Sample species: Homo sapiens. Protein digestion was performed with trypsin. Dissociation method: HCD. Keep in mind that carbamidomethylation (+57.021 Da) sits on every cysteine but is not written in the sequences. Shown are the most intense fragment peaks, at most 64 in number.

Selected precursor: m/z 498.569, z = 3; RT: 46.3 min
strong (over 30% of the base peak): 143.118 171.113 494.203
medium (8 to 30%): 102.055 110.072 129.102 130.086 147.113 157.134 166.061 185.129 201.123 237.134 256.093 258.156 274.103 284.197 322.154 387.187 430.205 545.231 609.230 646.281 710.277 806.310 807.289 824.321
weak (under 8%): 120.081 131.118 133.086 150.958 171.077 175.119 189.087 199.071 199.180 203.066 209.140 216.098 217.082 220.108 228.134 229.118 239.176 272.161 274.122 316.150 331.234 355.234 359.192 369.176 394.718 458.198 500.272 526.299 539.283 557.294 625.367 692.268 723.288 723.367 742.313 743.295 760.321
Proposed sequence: GLLASDLNTDGDM[Oxidation]R
Reliability: 0.99
Modified residues: oxidation on M13
Monoisotopic mass: 1492.6828 Da
Matched intensity: 77%
Species: Homo sapiens
Neutral mass: 1492.685 Da
Residues whose order the peaks leave open: G1-L2, S5-D6, G11-D12
Peak identities: 143.118 (a2), 157.134 (int. LA-CO), 171.113 (b2), 175.119 (y1), 185.129 (int. LA), 189.087 (int. TD-CO), 199.071 (int. TD-H2O), 201.123 (int. DL-CO), 203.066 (int. SD), 216.098 (int. NT), 217.082 (int. TD), 228.134 (int. LN), 229.118 (int. DL), 256.093 (int. ASD-H2O), 258.156 (y2-CH4SO), 272.161 (int. LAS), 274.103 (int. ASD), 284.197 (b3), 316.150 (int. SDL), 322.154 (y2), 355.234 (b4), 387.187 (int. LASD), 430.205 (y4-CH4SO), 494.203 (y4), 539.283 (b6-H2O), 545.231 (y5-CH4SO), 557.294 (b6), 609.230 (y5), 646.281 (y6-CH4SO), 692.268 (y6-H2O), 710.277 (y6), 760.321 (y7-CH4SO), 806.310 (y7-H2O), 807.289 (y7-NH3), 824.321 (y7)